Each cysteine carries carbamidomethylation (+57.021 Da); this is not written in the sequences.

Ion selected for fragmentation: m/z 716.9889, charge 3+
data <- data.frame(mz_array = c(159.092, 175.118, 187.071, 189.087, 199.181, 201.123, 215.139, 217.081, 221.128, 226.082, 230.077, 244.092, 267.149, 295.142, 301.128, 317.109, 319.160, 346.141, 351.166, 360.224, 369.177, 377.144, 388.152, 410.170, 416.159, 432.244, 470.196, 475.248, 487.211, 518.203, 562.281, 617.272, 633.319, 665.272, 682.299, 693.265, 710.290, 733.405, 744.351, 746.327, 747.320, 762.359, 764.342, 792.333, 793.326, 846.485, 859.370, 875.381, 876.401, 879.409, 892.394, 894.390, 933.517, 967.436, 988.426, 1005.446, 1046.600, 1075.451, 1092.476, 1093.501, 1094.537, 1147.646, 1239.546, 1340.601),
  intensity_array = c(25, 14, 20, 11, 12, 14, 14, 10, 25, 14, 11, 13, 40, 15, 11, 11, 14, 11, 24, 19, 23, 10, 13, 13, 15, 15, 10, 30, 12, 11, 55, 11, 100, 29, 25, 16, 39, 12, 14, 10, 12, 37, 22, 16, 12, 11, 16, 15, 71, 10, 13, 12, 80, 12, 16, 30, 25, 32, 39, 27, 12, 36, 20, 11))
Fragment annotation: {"159.092": "Imm-W", "189.087": "internal SE-28", "201.123": "internal VT", "217.081": "internal SE", "226.082": "internal EN-18", "230.077": "internal DN", "244.092": "internal EN", "267.149": "a2", "295.142": "b2", "301.128": "internal NW", "317.109": "internal SDN", "360.224": "y3", "377.144": "internal FDN", "410.170": "b3", "475.248": "y4", "562.281": "y5", "633.319": "y6", "682.299": "a5", "693.265": "b5-17", "710.290": "b5", "744.351": "y7-18", "762.359": "y7", "792.333": "b6-17", "859.370": "y8-17", "876.401": "y8", "892.394": "b7-18", "988.426": "y9-17", "1005.446": "y9", "1075.451": "y10-17", "1092.476": "y10", "1239.546": "y11", "1340.601": "y12"}
Possible identities:
1. FFDNWVTFSENEASDNVK 99%
Modified residues: none; Chemical formula: C97H133N23O33; Theoretical neutral mass: 2147.9436 Da; Error: +0.6 ppm; Share of listed intensity explained: 58%; Cleavages seen: 13 of 17; Measured neutral mass: 2147.945 Da; Residues the ladder does not order: N4-W5, N16-K18

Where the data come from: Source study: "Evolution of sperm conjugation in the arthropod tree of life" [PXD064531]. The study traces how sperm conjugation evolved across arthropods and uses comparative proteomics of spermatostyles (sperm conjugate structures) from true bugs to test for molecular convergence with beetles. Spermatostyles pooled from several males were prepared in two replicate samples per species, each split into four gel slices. Experimental condition: organism: Cuerna striata; material: spermatostyles (pooled from several males); extract: SDS-PAGE gel slice, in-gel tryptic digest; fraction: gel slice 2. For digestion, trypsin was used. The spectra were recorded on Orbitrap Fusion Lumos.